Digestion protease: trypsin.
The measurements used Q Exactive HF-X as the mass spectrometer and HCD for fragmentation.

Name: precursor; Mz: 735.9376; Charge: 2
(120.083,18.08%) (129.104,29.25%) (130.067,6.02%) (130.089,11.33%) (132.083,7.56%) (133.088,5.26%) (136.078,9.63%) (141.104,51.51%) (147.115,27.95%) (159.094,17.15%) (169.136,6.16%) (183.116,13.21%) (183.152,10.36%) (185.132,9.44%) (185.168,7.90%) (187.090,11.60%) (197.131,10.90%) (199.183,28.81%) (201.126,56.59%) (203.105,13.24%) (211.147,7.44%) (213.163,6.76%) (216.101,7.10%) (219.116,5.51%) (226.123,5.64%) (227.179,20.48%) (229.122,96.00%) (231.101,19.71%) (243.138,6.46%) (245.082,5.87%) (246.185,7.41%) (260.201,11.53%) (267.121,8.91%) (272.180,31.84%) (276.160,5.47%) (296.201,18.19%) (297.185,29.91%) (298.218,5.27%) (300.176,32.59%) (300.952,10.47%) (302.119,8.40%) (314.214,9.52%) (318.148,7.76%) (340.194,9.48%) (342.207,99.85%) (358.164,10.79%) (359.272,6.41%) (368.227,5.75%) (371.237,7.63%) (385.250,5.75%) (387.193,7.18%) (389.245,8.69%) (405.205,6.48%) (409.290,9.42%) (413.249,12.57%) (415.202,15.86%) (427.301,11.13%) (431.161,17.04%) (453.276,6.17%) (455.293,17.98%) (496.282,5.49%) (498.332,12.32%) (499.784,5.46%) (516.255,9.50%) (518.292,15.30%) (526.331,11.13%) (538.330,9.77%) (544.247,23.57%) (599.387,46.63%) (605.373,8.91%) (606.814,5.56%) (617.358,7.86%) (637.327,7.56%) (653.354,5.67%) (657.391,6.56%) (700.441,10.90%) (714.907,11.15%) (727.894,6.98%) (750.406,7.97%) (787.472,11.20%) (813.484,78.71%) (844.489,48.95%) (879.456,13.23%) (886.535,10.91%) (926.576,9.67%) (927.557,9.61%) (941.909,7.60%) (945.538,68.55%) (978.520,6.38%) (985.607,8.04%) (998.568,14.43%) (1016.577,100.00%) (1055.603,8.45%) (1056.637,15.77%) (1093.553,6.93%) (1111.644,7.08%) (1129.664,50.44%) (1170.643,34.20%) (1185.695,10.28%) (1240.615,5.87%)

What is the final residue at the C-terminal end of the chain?
K, lysine.

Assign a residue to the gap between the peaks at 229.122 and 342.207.
A residue mass of 113.084, that of leucine or isoleucine (L/I), matches the observed gap of 113.085.

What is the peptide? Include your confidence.
N(+0.98)LIIATGSTPIEIK - almost certain, 98%

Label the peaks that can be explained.
y10 1016.577 | b3 342.207 | b2 229.122 | y9 945.538 | a2 201.126 | y11 1129.664 | y8 844.489 | y5 599.387 | y1-18 129.104 | y1 147.115 | b4 455.293 | y10-18 998.568 | a5 498.332 | y2 260.201 | y1-17 130.089 | y7 787.472 | a4 427.301 | b5 526.331 | a3 314.214 | int(PIE) 340.194 | y3 389.245 | y3-18 371.237 | y11-18 1111.644 | int(PIEI) 453.276 | y10-18^2+ 499.784 | int(IIA) 298.218

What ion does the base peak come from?
The peak at m/z 1016.577 comes from y10, that is, the last 10 residues (ATGSTPIEIK), charge 1+.

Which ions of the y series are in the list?
y1, y2, y3, y5, y7, y8, y9, y10 and y11.

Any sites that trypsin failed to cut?
Missed sites: 0.